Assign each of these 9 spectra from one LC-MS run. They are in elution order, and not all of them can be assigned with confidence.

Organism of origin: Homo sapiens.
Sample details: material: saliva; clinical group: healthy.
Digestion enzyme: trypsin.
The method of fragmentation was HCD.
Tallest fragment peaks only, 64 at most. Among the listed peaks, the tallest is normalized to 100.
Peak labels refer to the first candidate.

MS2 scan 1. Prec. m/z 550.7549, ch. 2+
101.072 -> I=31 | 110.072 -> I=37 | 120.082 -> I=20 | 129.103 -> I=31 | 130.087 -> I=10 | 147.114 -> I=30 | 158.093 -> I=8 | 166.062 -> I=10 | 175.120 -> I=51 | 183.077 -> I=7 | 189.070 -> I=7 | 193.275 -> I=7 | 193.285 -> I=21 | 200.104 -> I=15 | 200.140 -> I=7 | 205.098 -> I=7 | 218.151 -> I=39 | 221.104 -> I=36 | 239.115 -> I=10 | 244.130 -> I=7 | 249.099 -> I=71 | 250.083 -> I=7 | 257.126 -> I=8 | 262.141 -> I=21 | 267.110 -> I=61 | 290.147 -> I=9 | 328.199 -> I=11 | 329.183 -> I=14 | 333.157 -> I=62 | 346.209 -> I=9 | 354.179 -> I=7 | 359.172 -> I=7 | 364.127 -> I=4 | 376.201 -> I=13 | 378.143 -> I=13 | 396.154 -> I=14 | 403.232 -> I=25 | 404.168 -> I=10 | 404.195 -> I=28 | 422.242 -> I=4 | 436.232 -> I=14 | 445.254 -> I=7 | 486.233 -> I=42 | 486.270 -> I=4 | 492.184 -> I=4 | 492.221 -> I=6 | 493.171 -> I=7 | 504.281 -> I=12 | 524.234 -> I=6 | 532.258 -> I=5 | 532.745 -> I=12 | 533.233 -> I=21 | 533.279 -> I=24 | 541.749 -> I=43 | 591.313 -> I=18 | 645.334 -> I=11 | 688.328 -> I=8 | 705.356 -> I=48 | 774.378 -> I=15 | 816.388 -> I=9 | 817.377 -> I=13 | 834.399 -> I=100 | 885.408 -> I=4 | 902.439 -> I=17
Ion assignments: [(110.07, "immonium H"), (158.09, "y1-NH3"), (175.12, "y1"), (239.12, "a2"), (244.13, "y4-NH3++"), (249.10, "b2-H2O"), (267.11, "b2"), (290.15, "y2"), (378.14, "b3-H2O"), (396.15, "b3"), (403.23, "y3"), (486.23, "y8++"), (486.27, "y4-H2O"), (492.18, "b4-H2O"), (493.17, "b4-NH3"), (504.28, "y4"), (541.75, "parent-H2O++"), (591.31, "y5"), (688.33, "y6-NH3"), (705.36, "y6"), (816.39, "y7-H2O"), (817.38, "y7-NH3"), (834.40, "y7")]
Potential peptides: {"EHENSTLDR": 0.99}
Calculated monoisotopic mass: 1099.4894 Da
Bond coverage: 8 of 8
Order taken from the database: none

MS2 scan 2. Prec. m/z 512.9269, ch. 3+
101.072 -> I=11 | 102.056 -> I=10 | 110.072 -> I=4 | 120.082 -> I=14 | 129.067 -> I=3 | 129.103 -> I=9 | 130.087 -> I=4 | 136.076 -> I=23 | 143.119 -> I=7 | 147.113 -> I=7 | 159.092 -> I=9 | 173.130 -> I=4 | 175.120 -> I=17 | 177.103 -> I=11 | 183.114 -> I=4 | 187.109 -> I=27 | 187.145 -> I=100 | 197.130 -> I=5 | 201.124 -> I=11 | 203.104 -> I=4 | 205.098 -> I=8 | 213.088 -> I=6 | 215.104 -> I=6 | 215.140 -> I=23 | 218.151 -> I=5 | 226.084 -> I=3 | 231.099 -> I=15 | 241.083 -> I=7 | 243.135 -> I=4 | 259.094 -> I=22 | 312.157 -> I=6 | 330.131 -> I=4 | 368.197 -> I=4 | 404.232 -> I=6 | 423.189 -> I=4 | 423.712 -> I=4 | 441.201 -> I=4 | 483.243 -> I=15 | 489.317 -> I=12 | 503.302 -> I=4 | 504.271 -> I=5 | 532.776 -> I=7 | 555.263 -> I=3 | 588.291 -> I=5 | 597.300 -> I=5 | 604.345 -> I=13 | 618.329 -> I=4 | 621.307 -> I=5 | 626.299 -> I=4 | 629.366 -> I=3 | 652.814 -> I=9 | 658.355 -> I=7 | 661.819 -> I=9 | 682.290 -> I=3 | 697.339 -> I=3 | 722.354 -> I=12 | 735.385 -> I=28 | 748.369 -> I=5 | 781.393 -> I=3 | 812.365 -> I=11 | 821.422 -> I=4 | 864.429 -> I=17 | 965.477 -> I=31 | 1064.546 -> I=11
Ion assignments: [(102.06, "immonium E"), (173.13, "int. VT-CO"), (175.12, "y1"), (183.11, "int. VT-H2O"), (187.11, "int. SV"), (187.15, "a2"), (197.13, "b2-H2O"), (201.12, "int. VT"), (203.10, "int. TE-CO"), (213.09, "int. TE-H2O"), (215.14, "b2"), (231.10, "int. TE"), (241.08, "int. Q(deam)E-H2O"), (243.14, "int. LQ(deam)"), (259.09, "int. Q(deam)E"), (368.20, "y6++"), (423.71, "y7-H2O++"), (483.24, "y8++"), (489.32, "y4"), (532.78, "y9++"), (588.29, "y10-H2O++"), (597.30, "y10++"), (604.35, "y5"), (652.81, "y11-H2O++"), (661.82, "y11++"), (735.39, "y6"), (864.43, "y7"), (965.48, "y8"), (1064.55, "y9")]
Potential peptides: {"TLQ(deam)EVTEMDSVKR": 0.99}
Calculated monoisotopic mass: 1535.7501 Da
Bond coverage: 9 of 12
Order taken from the database: T1-L2, S10-K12

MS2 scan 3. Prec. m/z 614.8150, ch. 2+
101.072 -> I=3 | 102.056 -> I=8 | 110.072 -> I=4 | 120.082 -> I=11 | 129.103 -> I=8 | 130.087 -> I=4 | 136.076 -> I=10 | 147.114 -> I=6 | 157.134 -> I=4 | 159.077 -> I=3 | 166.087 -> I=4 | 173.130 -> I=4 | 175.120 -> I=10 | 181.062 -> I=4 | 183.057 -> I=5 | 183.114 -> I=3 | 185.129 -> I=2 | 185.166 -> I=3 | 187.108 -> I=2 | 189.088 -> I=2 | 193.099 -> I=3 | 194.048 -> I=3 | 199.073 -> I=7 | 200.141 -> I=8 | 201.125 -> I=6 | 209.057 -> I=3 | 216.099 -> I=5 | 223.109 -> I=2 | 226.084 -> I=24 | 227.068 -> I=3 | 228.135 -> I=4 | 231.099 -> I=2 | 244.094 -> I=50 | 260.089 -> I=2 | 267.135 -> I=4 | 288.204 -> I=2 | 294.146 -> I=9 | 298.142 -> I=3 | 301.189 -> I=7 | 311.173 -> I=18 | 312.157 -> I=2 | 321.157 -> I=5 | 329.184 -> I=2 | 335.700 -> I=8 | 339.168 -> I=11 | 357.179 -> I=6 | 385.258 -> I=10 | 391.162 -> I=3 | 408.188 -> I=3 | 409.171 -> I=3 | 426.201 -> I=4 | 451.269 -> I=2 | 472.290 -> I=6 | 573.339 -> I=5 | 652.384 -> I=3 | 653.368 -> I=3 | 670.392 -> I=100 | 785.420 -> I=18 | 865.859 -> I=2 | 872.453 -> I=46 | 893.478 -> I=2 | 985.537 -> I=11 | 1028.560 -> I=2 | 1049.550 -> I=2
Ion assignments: [(102.06, "a1"), (173.13, "int. IS-CO"), (175.12, "y1"), (183.11, "int. IS-H2O"), (189.09, "int. TS"), (200.14, "int. NI-CO"), (201.13, "int. IS"), (216.10, "a2"), (226.08, "b2-H2O"), (227.07, "b2-NH3"), (228.14, "int. NI"), (244.09, "b2"), (288.20, "y2"), (329.18, "a3"), (335.70, "y6++"), (339.17, "b3-H2O"), (357.18, "b3"), (385.26, "y3"), (426.20, "b4-H2O"), (472.29, "y4"), (573.34, "y5"), (652.38, "y6-H2O"), (653.37, "y6-NH3"), (670.39, "y6"), (785.42, "y7"), (872.45, "y8"), (985.54, "y9")]
Potential peptides: {"ENISDPTSPLR": 0.99}
Calculated monoisotopic mass: 1227.6095 Da
Bond coverage: 9 of 10
Order taken from the database: E1-N2

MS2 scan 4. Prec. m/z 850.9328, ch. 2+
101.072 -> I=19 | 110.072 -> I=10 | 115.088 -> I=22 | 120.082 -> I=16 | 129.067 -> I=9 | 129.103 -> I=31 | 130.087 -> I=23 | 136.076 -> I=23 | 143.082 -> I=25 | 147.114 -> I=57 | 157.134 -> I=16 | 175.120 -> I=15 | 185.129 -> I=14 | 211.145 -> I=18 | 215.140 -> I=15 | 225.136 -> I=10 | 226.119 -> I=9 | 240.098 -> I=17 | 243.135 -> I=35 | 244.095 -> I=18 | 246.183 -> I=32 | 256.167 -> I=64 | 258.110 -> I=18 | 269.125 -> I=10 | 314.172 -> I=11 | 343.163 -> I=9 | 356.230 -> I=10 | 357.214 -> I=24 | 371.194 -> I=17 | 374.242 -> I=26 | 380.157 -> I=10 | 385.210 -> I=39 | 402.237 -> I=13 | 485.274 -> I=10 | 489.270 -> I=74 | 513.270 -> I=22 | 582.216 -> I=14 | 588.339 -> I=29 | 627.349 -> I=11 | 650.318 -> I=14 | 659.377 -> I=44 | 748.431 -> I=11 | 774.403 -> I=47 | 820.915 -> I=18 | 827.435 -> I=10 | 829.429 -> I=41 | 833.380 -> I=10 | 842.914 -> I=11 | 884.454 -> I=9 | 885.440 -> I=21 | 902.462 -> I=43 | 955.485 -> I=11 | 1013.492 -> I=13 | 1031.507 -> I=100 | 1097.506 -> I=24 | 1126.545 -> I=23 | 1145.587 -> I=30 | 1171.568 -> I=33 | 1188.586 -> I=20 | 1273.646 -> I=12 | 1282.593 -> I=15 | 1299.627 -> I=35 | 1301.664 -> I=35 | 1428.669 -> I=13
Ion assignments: [(101.07, "immonium Q"), (115.09, "a2"), (129.10, "y1-H2O"), (130.09, "y1-NH3"), (143.08, "b2"), (147.11, "y1"), (157.13, "int. AL-CO"), (185.13, "int. AL"), (215.14, "int. LE-CO"), (240.10, "int. EQ-H2O"), (243.14, "int. LE"), (244.10, "int. QD"), (246.18, "y2"), (256.17, "b3"), (258.11, "int. EQ"), (314.17, "int. ALE"), (343.16, "int. VDQ"), (356.23, "y3-H2O"), (357.21, "y3-NH3"), (371.19, "int. LEQ"), (374.24, "y3"), (385.21, "b4"), (485.27, "a5"), (489.27, "y4"), (513.27, "b5"), (588.34, "y5"), (650.32, "y11-NH3++"), (659.38, "y6"), (774.40, "y7"), (884.45, "y8-H2O"), (885.44, "y8-NH3"), (902.46, "y8"), (1013.49, "y9-H2O"), (1031.51, "y9"), (1171.57, "y10-NH3"), (1188.59, "y10"), (1299.63, "y11-NH3"), (1428.67, "y12-NH3")]
Potential peptides: {"AALEQR(cit)EQDAVDQVK": 0.99}
Calculated monoisotopic mass: 1699.8377 Da
Bond coverage: 13 of 14
Order taken from the database: none

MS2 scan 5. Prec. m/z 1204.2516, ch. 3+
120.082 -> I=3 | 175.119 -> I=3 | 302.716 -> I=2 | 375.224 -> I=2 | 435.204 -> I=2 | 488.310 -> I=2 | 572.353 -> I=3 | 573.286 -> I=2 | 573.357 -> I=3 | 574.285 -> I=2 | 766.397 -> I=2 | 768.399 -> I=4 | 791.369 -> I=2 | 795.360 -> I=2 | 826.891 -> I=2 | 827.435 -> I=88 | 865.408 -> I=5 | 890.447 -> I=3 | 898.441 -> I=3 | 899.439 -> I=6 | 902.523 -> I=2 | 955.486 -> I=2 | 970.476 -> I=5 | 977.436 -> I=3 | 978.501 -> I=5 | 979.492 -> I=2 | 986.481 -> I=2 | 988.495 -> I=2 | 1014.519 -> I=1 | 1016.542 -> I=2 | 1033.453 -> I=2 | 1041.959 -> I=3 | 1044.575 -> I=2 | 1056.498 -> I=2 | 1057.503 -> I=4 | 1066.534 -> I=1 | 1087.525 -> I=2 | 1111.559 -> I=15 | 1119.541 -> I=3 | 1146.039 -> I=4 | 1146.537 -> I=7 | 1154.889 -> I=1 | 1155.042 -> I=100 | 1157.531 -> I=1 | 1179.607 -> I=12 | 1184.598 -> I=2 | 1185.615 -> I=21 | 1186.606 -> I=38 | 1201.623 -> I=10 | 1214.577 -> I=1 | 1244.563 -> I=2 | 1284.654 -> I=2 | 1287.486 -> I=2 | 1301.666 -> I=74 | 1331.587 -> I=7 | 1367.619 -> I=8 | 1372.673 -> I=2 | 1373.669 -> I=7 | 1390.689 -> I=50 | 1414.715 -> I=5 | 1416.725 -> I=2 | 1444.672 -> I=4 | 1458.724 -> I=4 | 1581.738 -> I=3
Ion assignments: [(120.08, "immonium F"), (175.12, "y1"), (791.37, "y15++"), (795.36, "y8"), (826.89, "y16++"), (977.44, "y19++"), (1033.45, "y20-NH3++"), (1041.96, "y20++"), (1146.04, "y22-H2O++"), (1146.54, "y22-NH3++"), (1155.04, "y22++"), (1157.53, "y11"), (1244.56, "y12"), (1331.59, "y13"), (1444.67, "y14"), (1581.74, "y15")]
Potential peptides: {"(ac)-LEQEIATYRRLLEGEDAHLSSSQFSSGSQSSR": 0.90}
Calculated monoisotopic mass: 3609.7295 Da
Bond coverage: 11 of 31
Order taken from the database: L1-R10, G14-D16, S22-F24, S25-S31

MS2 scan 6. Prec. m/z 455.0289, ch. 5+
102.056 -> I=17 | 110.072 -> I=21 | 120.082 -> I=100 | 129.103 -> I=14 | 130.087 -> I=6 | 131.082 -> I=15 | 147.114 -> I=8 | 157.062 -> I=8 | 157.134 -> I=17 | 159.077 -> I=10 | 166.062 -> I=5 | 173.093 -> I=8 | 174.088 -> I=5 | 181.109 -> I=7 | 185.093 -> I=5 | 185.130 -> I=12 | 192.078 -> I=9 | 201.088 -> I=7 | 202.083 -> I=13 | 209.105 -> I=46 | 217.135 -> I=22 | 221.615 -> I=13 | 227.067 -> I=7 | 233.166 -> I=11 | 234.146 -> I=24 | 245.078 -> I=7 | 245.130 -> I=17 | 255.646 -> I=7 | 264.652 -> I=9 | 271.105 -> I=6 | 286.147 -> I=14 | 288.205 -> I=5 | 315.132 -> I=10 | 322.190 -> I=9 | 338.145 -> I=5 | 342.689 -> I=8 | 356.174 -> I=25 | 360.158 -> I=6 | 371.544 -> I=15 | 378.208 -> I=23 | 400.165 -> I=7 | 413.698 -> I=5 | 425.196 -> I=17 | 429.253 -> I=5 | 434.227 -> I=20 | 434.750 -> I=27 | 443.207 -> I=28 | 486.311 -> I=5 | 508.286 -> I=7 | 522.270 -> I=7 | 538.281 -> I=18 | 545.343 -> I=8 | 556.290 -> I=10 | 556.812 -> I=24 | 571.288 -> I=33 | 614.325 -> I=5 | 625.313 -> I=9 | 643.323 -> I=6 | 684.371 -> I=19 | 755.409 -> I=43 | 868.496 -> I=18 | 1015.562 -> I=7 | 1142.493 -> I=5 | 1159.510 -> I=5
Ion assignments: [(102.06, "immonium E"), (110.07, "immonium H"), (120.08, "immonium F"), (129.10, "y1-H2O"), (130.09, "y1-NH3"), (131.08, "int. SA-CO"), (147.11, "y1"), (157.13, "int. IA-CO"), (159.08, "int. SA"), (173.09, "y3-H2O++"), (174.09, "int. SN-CO"), (181.11, "a2"), (185.13, "int. IA"), (201.09, "int. AE"), (202.08, "int. SN"), (209.11, "b2"), (217.14, "int. PF-CO"), (227.07, "int. ED-H2O"), (234.15, "y2"), (245.08, "int. ED"), (245.13, "int. PF"), (286.15, "y5++"), (322.19, "int. AIH"), (338.15, "int. HAE"), (342.69, "y6++"), (356.17, "b3"), (360.16, "int. DPF"), (371.54, "y10+++"), (378.21, "y7++"), (413.70, "b8-H2O++"), (425.20, "b4-H2O"), (429.25, "int. PFIA"), (434.23, "y4"), (434.75, "y8++"), (443.21, "b4"), (508.29, "y9++"), (538.28, "b5-H2O"), (556.29, "b5"), (556.81, "y10++"), (571.29, "y5"), (614.33, "y11++"), (625.31, "b6-H2O"), (643.32, "b6"), (684.37, "y6"), (755.41, "y7"), (868.50, "y8"), (1015.56, "y9"), (1159.51, "b11")]
Potential peptides: {"AHFSISNSAEDPFIAIHAESK": 0.99}
Calculated monoisotopic mass: 2270.0968 Da
Bond coverage: 15 of 20
Order taken from the database: A1-H2, N7-E10, A18-E19

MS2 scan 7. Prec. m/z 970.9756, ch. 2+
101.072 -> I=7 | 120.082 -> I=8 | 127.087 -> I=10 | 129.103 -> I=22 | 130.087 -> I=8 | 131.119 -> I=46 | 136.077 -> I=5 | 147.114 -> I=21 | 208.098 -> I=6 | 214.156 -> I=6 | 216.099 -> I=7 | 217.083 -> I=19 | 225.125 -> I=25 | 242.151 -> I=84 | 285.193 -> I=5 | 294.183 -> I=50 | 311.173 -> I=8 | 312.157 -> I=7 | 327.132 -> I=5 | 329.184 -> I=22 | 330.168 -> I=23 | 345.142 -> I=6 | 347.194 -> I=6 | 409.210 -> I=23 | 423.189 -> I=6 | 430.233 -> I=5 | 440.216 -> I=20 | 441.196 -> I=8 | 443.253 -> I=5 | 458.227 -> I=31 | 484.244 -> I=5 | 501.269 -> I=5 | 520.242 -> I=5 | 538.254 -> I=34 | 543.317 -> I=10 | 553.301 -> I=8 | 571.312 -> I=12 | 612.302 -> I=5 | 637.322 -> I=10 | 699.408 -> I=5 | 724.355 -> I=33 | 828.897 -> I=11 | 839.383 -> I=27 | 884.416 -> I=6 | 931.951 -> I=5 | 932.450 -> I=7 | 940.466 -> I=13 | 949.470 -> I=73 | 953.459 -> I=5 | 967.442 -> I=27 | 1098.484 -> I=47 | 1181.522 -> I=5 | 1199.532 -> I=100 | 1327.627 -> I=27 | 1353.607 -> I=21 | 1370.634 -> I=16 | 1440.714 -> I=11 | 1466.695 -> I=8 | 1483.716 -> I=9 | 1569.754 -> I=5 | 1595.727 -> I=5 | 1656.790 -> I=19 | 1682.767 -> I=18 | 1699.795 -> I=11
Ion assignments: [(101.07, "immonium Q"), (120.08, "immonium F"), (129.10, "y1-H2O"), (130.09, "y1-NH3"), (147.11, "y1"), (214.16, "a2"), (216.10, "int. QS"), (217.08, "int. SE"), (225.13, "b2-NH3"), (242.15, "b2"), (285.19, "int. LK(carb)"), (294.18, "y2"), (311.17, "b3-H2O"), (312.16, "b3-NH3"), (327.13, "int. QSE-H2O"), (329.18, "b3"), (330.17, "int. SEL"), (345.14, "int. QSE"), (409.21, "y3"), (430.23, "a4"), (440.22, "b4-H2O"), (441.20, "b4-NH3"), (458.23, "b4"), (501.27, "int. SELK(carb)"), (520.24, "y4-H2O"), (538.25, "y4"), (543.32, "a5"), (553.30, "b5-H2O"), (571.31, "b5"), (637.32, "y5"), (724.36, "y6"), (839.38, "y7"), (967.44, "y8"), (1098.48, "y9"), (1181.52, "y10-H2O"), (1199.53, "y10"), (1353.61, "y11-NH3"), (1370.63, "y11"), (1466.70, "y12-NH3"), (1483.72, "y12"), (1595.73, "y13-NH3"), (1682.77, "y14-NH3"), (1699.80, "y14")]
Potential peptides: {"LQSELK(carb)TMQDSVEDFK": 0.99}
Calculated monoisotopic mass: 1939.9197 Da
Bond coverage: 14 of 15
Order taken from the database: L1-Q2

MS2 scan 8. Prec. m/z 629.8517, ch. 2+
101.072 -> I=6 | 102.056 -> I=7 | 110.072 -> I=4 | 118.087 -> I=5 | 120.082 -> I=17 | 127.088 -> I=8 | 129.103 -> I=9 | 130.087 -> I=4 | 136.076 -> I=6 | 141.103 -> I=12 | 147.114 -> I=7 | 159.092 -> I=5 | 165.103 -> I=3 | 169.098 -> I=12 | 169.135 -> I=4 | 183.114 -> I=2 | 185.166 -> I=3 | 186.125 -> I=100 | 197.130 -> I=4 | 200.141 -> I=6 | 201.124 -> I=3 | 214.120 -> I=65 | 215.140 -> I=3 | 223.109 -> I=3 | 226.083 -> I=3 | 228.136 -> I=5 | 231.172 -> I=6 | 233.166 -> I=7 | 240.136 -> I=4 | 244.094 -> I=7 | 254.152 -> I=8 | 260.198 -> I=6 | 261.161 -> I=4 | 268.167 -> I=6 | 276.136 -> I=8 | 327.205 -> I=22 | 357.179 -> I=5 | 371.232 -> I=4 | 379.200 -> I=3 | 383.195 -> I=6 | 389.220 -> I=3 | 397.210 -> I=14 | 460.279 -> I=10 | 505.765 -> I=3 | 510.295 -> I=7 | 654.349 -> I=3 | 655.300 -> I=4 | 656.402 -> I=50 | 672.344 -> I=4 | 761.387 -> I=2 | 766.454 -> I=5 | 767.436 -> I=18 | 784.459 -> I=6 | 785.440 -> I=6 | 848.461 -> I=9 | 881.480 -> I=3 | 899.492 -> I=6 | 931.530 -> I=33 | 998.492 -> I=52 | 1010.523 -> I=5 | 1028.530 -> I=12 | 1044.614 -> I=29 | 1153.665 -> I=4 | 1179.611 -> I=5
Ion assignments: [(101.07, "immonium Q"), (102.06, "immonium E"), (120.08, "immonium F"), (129.10, "y1-H2O"), (130.09, "y1-NH3"), (147.11, "y1"), (169.14, "int. PV-CO"), (186.13, "a2"), (197.13, "int. PV"), (214.12, "b2"), (233.17, "int. IF-CO"), (260.20, "y2"), (261.16, "int. IF"), (268.17, "int. PVA"), (276.14, "int. FQ"), (327.21, "b3"), (371.23, "y3-H2O"), (389.22, "int. IFQ"), (397.21, "int. PVAE"), (460.28, "y4"), (510.30, "int. PVAEL"), (656.40, "y6"), (766.45, "y7-H2O"), (767.44, "y7-NH3"), (784.46, "y7"), (931.53, "y8"), (1044.61, "y9")]
Potential peptides: {"NVIFQPVAELK via the M+1 peak": 0.90}
Calculated monoisotopic mass: 1256.7129 Da
Bond coverage: 7 of 10
Order taken from the database: N1-V2, P6-V7, A8-E9

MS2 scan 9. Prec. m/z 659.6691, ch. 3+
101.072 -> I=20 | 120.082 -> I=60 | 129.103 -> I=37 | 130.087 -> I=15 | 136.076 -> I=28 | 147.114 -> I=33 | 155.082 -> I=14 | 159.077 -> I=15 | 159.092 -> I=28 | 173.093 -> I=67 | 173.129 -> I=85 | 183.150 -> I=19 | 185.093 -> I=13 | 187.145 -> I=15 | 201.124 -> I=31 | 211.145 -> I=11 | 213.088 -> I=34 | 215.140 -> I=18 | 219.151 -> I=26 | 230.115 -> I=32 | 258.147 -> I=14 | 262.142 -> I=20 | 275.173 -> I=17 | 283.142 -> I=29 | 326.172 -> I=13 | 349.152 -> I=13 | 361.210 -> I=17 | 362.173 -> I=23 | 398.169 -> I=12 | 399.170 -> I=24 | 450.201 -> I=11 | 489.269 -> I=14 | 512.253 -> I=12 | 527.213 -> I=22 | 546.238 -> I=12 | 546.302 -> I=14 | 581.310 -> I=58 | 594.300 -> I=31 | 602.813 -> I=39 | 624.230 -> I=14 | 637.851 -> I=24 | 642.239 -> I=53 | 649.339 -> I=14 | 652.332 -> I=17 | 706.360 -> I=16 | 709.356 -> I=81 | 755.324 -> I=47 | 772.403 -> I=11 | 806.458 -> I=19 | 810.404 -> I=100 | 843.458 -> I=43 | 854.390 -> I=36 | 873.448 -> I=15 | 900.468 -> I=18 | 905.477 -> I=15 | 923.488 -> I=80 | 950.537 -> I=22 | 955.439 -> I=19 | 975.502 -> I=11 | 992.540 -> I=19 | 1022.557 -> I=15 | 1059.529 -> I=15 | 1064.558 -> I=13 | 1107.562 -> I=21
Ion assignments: [(101.07, "immonium Q"), (129.10, "y1-H2O"), (130.09, "y1-NH3"), (136.08, "immonium Y"), (147.11, "y1"), (173.13, "a2"), (201.12, "b2"), (262.14, "y2"), (283.14, "int. PGQ"), (349.15, "int. GYQ"), (361.21, "y3"), (398.17, "int. PGQN(deam)"), (450.20, "int. TGYQ"), (489.27, "y4"), (527.21, "int. PGQN(deam)E"), (642.24, "int. PGQN(deam)ED"), (652.33, "y5"), (709.36, "y6"), (810.40, "y7"), (905.48, "y8-H2O"), (923.49, "y8"), (955.44, "b9"), (1022.56, "y9")]
Potential peptides: {"SLPGQN(deam)EDLVLTGYQVDK": 0.65, "SLPGQ(deam)NEDLVLTGYQVDK": 0.35}
The site of the modification is ambiguous.